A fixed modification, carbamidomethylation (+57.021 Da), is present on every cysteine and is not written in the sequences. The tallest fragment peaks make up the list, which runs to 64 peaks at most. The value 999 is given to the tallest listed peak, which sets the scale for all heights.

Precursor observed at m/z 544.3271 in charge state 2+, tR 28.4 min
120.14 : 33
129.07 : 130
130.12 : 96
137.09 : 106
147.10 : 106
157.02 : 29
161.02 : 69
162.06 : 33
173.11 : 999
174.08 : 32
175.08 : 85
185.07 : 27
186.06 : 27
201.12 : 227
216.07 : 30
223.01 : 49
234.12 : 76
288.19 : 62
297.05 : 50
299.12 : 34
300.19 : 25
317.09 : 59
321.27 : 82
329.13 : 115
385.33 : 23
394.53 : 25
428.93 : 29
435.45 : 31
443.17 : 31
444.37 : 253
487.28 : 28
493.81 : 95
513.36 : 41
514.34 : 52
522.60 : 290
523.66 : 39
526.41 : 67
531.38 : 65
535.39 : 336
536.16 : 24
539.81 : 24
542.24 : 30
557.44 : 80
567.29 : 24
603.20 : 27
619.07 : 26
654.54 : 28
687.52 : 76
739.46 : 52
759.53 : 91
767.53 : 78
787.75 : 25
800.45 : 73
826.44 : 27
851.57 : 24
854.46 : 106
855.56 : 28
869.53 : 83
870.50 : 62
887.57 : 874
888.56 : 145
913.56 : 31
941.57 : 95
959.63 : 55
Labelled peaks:
147.10 y1+
234.12 y2+
321.27 y3+
531.38 y5+
687.52 y6+
800.45 y7+
887.57 y8+
444.37 y8++
493.81 y9++
201.12 b2+
288.19 b3+
557.44 b5+
654.54 b6+
767.53 b7+
854.46 b8+
941.57 b9+
129.07 y1-H2O+
216.07 y2-H2O+
513.36 y5-H2O+
514.34 y5-NH3+
869.53 y8-H2O+
173.11 a2+
739.46 a7+
913.56 a9+
535.39 prec-H2O++
855.56 b8+ 13C
888.56 y8+ 13C
Best candidate: TVSIRPISSK, 99%
Modified residues: none | Chemical formula: C47H86N14O15 | Error: -0.1 ppm | Bond coverage: 9 of 9

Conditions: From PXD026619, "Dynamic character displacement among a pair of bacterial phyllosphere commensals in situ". Species listed for the study: Rhizobium sp. Leaf68 and Sphingomonas sp. Leaf257. Cleaved with trypsin. Tandem mass spectra were obtained on Orbitrap Fusion by means of HCD fragmentation. Fragment m/z values are accurate only to about 0.5.